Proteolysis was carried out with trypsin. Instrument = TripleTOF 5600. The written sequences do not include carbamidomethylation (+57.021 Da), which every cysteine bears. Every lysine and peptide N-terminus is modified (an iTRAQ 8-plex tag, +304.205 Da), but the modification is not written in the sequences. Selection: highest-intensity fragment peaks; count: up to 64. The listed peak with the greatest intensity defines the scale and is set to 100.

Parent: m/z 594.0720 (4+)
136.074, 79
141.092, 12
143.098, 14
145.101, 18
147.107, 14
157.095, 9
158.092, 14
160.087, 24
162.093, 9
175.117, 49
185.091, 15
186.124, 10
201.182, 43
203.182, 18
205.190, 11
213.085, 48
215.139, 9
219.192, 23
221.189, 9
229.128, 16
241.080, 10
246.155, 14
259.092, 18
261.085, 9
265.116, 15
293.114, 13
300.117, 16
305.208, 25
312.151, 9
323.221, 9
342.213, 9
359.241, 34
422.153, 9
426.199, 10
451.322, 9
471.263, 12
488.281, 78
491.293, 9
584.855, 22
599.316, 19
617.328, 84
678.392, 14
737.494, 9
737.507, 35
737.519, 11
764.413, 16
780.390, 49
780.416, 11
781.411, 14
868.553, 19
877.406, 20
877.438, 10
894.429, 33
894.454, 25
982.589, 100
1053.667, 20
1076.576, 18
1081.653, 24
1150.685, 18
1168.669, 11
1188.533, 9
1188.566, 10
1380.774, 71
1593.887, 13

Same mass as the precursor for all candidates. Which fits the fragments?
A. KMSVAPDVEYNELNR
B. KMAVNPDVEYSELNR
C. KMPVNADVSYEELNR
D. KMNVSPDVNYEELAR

D, that is, KMNVSPDVNYEELAR. Totals of matched b and y ions: 3 for A, 3 for B, 3 for C and 14 for D.

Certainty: firm, 99%
Explained peaks: 136.07 -> imm(Y), 157.10 -> int SP-CO, 158.09 -> y1-NH3, 175.12 -> y1, 185.09 -> int SP, 213.09 -> int PD, 229.13 -> y2-NH3, 241.08 -> int EE-H2O, 246.16 -> y2, 259.09 -> int EE, 265.12 -> int YE-CO, 293.11 -> int YE, 300.12 -> int SPD, 342.21 -> y3-NH3, 359.24 -> y3, 422.15 -> int YEE, 426.20 -> int PDVN, 471.26 -> y4-NH3, 488.28 -> y4, 584.86 -> b5++, 599.32 -> y5-H2O, 617.33 -> y5, 737.51 -> b1, 780.39 -> y6, 868.55 -> b2, 877.41 -> y7-NH3, 894.43 -> y7, 982.59 -> b3, 1053.67 -> a4, 1081.65 -> b4, 1150.69 -> b5-H2O, 1188.57 -> y10-NH3, 1380.77 -> b7, 1593.89 -> b9